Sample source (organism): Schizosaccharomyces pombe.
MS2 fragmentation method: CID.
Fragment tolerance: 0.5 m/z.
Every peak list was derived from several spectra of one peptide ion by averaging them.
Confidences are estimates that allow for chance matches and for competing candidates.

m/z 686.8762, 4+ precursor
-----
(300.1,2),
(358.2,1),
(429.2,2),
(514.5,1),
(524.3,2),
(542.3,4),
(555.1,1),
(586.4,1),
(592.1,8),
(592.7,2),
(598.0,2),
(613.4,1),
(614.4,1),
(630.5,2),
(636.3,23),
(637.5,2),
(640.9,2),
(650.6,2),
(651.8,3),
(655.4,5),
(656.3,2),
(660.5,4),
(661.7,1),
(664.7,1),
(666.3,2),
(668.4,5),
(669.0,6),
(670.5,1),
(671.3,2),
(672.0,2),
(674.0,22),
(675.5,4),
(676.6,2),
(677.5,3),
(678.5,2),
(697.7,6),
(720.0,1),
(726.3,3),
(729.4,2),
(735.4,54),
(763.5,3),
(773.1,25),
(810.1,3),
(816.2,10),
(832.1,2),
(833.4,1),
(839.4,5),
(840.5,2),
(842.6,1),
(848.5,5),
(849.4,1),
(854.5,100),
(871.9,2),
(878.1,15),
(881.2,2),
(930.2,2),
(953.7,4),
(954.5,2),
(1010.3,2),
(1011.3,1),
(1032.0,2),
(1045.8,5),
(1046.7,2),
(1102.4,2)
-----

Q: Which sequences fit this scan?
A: LADELIALDQHSSALQSLHETIVLK
Confidence: 99%
Other contenders: -

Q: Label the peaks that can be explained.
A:
542.3,b_5+
592.1,y_16-NH3+++ or y_16-H2O+++
636.3,y_17+++
655.4,b_6+
656.3,b_6+ M+1
674.0,y_18+++
726.3,b_7+
735.4,y_20+++
763.5,y_14++
773.1,y_21+++
816.2,y_22+++
832.1,y_15++
854.5,y_23+++
878.1,y_24+++